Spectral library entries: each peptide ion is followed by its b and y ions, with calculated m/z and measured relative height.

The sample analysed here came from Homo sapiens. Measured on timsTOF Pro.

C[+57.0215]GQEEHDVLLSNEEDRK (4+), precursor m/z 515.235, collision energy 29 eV
218.059		3420 "b2"
303.214		7227 "y2"
346.118		5679 "b3"
371.135		710 "b6++"
395.688		3420 "y6++"
418.241		6968 "y3"
428.648		6709 "b7++"
439.204		4839 "y7++"
475.161		3806 "b4"
478.182		6772 "b8++"
495.746		2773 "y8++"
534.724		3032 "b9++"
547.283		10000 "y4"
552.288		4194 "y9++"
591.266		3291 "b10++"
604.203		6968 "b5"
634.782		4517 "b11++"
659.336		5098 "y11++"
676.326		3677 "y5"
727.865		5225 "y12++"
741.262		1742 "b6"
756.325		1936 "b13++"
790.369		7612 "y6"
792.387		710 "y13++"
856.289		2451 "b7"
877.401		7095 "y7"
955.357		4451 "b8"
956.411		3936 "b16++"
990.485		710 "y8"
1068.442		3677 "b9"
1268.558		2517 "b11"
1382.600		1613 "b12"

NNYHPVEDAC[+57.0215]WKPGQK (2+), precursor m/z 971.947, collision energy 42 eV
332.193		6128 "y3"
392.156		6128 "b3"
429.246		5483 "y4"
529.215		10000 "b4"
557.341		3333 "y5"
854.379		5591 "b7"
969.406		1290 "b8"
974.488		4839 "y8"
1414.678		1505 "y12"

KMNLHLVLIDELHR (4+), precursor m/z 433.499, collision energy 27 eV
312.178		4370 "y2"
418.744		4622 "b7++"
425.262		10000 "y3"
475.286		8989 "b8++"
487.270		4033 "b4"
554.305		4370 "y4"
624.329		7144 "b5"
669.331		6641 "y5"
737.413		6050 "b6"
782.416		4202 "y6"
836.481		2017 "b7"
895.500		2017 "y7"
949.565		924 "b8"
994.568		3276 "y8"

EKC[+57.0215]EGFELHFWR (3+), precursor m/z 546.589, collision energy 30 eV
258.145		3616 "b2"
323.166		10000 "y4++"
361.198		3923 "y2"
379.708		6079 "y5++"
418.175		3845 "b3"
440.679		769 "b7++"
508.267		5615 "y3"
546.275		1692 "y8++"
547.218		2922 "b4"
645.326		8462 "y4"
690.811		4153 "y10++"
732.324		2230 "b11++"
751.308		1692 "b6"
754.859		3000 "y11++"
758.410		5845 "y5"
880.351		1692 "b7"
887.452		1692 "y6"
1220.585		3538 "y9"

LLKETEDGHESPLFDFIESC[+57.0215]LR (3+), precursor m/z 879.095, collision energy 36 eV
448.234		4526 "y3"
484.313		1158 "b4"
512.259		5581 "b9++"
535.266		2842 "y4"
576.780		7686 "b10++"
620.296		10000 "b11++"
664.308		2737 "y5"
668.823		6528 "b12++"
698.850		4421 "y11++"
714.403		4316 "b6"
725.365		3264 "b13++"
777.392		4421 "y6"
798.899		6211 "b14++"
829.430		4106 "b7"
856.412		7686 "b15++"
886.452		2947 "b8"
903.928		5894 "y15++"
924.461		2421 "y7"
929.947		7051 "b16++"
986.489		6421 "b17++"
1025.962		4211 "y17++"
1039.488		1053 "y8"
1051.010		4211 "b18++"
1076.486		6421 "y18++"
1205.055		2947 "y20++"
1239.585		1368 "b11"
1261.597		5684 "y21++"
1396.693		4631 "y11"

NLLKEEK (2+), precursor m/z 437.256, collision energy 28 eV
276.155		4478 "y2"
341.218		1570 "b3"
405.198		3604 "y3"
533.293		10000 "y4"
598.356		3372 "b5"
646.377		9419 "y5"
727.398		5000 "b6"
759.461		2500 "y6"